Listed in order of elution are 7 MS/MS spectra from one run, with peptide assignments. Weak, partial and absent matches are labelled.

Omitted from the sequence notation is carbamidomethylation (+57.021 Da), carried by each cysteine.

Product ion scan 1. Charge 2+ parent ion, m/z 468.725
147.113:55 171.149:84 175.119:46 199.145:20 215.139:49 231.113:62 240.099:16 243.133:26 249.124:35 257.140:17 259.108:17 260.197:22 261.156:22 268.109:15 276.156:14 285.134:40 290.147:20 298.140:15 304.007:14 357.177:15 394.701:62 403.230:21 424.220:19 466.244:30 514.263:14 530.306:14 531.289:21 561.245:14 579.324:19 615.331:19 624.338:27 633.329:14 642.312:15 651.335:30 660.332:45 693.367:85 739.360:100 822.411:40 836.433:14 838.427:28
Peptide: EFEQIDR
Probability: 0.99
Next best: none
Formula: C40H61N11O15
Calculated mass: 935.4349 Da
Bonds covered: 5 of 6
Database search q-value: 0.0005
Order taken from the database: E1-F2
Fragment ions: 175.12 y1 +R, 290.15 y2 +D, 403.23 y3 +I, 531.29 y4 +Q, 660.33 y5 +E, 514.26 y4-17, 257.14 y4-18^2, 259.11 b2-18, 249.12 a2, 357.18 int. QID

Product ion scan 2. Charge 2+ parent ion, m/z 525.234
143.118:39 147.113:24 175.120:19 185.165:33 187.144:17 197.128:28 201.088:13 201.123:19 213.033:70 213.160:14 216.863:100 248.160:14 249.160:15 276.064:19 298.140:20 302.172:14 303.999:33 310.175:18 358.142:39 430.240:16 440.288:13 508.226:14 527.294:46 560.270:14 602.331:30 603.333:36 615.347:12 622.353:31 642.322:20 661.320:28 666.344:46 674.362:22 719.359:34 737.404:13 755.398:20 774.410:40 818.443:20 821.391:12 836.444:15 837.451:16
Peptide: DCLTSYYK
Probability: 0.90
Next best: none
Formula: C46H68N10O16S
Calculated mass: 1048.4535 Da
Bonds covered: 5 of 7
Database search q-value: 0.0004
Order taken from the database: D1-C2, S5-Y6
Fragment ions: 147.11 y1 +K, 310.18 y2 +Y, 560.27 y4 +SY, 661.32 y5 +T, 774.41 y6 +L, 276.06 b2 +DC

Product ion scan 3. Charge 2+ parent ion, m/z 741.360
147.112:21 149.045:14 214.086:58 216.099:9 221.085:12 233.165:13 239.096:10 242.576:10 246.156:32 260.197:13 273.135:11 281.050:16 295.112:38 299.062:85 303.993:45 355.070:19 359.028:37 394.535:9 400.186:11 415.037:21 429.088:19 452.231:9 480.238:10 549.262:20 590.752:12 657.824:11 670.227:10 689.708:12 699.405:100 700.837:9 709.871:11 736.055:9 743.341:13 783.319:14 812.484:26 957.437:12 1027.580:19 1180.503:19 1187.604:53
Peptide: FM[+15.9949]CSQLPNEVLK
Probability: 0.99
Next best: none
Formula: C64H104N16O20S2
Calculated mass: 1480.7054 Da
Bonds covered: 6 of 11
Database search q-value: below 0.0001
Order taken from the database: F1-M2, S4-Q5, P7-V10
Fragment ions: 147.11 y1 +K, 260.20 y2 +L, 699.41 y6, 812.48 y7 +L, 1027.58 y9 +SQ, 1187.60 y10 +C, 295.11 b2 +FM[+15.9949], 670.23 b5 +CSQ, 783.32 b6 +L

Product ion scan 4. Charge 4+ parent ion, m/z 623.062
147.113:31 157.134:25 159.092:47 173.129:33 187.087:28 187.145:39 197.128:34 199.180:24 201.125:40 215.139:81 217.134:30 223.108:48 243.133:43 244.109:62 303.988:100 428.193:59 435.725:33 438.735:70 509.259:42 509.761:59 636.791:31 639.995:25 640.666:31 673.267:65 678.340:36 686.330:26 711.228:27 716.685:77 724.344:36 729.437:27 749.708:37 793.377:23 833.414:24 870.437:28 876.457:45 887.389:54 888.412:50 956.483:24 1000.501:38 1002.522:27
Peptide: ELVDDSINNVRKDDPM[+15.9949]LLSSGR
Probability: 0.60
Next best: none
Fragment ions: 876.46 y8, 438.74 y8^2, 640.00 y17^3, 678.34 y18^3 +D, 716.69 y19^3 +D, 749.71 y20^3 +V, 243.13 b2 +EL, 215.14 a2

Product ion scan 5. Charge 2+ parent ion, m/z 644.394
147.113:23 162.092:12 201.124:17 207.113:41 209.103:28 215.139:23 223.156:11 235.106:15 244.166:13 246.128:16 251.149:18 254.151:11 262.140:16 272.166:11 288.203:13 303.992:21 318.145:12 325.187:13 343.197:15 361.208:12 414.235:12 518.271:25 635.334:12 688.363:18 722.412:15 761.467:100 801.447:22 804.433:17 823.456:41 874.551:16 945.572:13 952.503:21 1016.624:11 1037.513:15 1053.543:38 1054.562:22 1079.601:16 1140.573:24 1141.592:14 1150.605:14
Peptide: ASLAALPPLHVAK
Probability: 0.90
Next best: none
Formula: C60H102N16O15
Calculated mass: 1286.7711 Da
Bonds covered: 5 of 12
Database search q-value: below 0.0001
Order taken from the database: A1-L3, P7-A12
Fragment ions: 147.11 y1 +K, 761.47 y7, 874.55 y8 +L, 1016.62 y10 +AA, 343.20 b4, 414.24 b5 +A, 201.12 y2-17, 254.15 b3-18, 325.19 b4-18, 244.17 a3
Likely also present: FSTETTFLVDK, charge 2, m/z 644.33; its peaks: 235.11 b2, 262.14 y2, 361.21 y3, 722.41 y6, 823.46 y7, 952.50 y8, 1053.54 y9, 1140.57 y10

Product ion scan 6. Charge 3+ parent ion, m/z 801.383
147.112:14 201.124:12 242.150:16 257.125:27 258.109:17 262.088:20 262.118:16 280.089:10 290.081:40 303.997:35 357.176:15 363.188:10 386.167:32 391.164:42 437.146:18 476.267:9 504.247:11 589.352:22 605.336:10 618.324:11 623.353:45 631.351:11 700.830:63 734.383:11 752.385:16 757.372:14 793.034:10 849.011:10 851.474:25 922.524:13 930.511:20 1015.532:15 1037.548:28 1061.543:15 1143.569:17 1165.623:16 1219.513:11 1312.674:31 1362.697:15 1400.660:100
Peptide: GAQEIFNELPCEYVEPHELK
Probability: 0.90
Next best: none
Formula: C107H160N26O35S
Calculated mass: 2401.1260 Da
Bonds covered: 8 of 19
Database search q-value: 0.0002
Order taken from the database: G1-Q3, I5-E8, P10-C11, E12-V14, P16-L19
Fragment ions: 147.11 y1 +K, 623.35 y5, 752.39 y6 +E, 1143.57 y9 +EYV, 1400.66 y11 +PC, 700.83 y11^2, 757.37 y12^2 +L, 257.13 b3 +GAQ, 386.17 b4 +E, 605.34 y5-18, 734.38 y6-18, 258.11 int. QE, 262.09 int. CE-28, 262.12 int. FN, 290.08 int. CE, 357.18 int. NEL, 391.16 int. FNE, 504.25 int. EIFN

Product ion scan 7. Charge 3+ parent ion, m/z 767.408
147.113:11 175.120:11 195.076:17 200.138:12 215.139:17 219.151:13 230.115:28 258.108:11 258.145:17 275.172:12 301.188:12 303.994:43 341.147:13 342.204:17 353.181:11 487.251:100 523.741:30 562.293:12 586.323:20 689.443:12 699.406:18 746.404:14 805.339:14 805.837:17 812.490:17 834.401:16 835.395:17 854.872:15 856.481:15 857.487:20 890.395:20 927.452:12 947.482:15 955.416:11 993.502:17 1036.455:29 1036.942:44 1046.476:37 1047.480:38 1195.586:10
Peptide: FVSEVLAAQEAQSQLLVPDQK
Probability: 0.90
Next best: none
Formula: C102H166N26O34
Calculated mass: 2299.2060 Da
Bonds covered: 8 of 20
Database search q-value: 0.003
Order taken from the database: F1-V5, L6-A7, A8-Q14, P18-D19
Fragment ions: 147.11 y1 +K, 275.17 y2 +Q, 487.25 y4 +PD, 586.32 y5 +V, 699.41 y6 +L, 812.49 y7 +L, 562.29 b5, 746.40 b7 +LA, 258.15 y2-17, 219.15 a2, 341.15 int. PDQ, 342.20 int. EVL

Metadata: In terms of species, the sample is from Bos taurus. Recorded for this sample: material: hypothalamic arcuate nucleus. The proteins underwent trypsin digestion. Fragment spectra were generated by HCD and measured on Q Exactive HF.